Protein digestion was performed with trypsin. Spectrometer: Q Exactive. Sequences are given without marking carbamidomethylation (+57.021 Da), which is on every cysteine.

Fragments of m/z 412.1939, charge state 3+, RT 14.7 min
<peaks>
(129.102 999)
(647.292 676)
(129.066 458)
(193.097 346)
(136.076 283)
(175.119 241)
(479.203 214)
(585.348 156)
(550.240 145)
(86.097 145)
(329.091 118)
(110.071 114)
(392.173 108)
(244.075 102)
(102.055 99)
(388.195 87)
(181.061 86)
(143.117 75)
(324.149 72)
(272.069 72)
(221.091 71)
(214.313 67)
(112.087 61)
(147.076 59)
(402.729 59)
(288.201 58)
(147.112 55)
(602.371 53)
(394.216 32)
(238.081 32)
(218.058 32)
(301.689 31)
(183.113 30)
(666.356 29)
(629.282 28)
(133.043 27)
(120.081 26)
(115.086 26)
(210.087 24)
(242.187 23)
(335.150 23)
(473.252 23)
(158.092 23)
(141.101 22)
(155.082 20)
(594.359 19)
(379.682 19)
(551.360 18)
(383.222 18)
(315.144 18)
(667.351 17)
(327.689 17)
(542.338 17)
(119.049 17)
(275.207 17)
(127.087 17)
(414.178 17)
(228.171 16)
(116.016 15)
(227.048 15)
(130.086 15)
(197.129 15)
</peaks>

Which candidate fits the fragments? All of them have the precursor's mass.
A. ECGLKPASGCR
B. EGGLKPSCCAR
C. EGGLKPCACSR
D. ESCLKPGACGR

A fits best. How many b and y ions does each candidate match? 9 for A, 1 for B, 1 for C and 2 for D.

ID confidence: firm, 99%
Ions assigned:
mz,ion
175.119,y1
335.150,y2
392.173,y3
479.203,y4
550.240,y5
647.292,y6
324.149,y6(2+)
388.195,y7(2+)
473.252,y9(2+)
158.092,y1-17
629.282,y6-18
315.144,y6-18(2+)
379.682,y7-17(2+)
272.069,b2-18
329.091,b3-18
102.055,a1
86.097,immonium L/I
112.087,immonium R-17
133.043,immonium C(cam)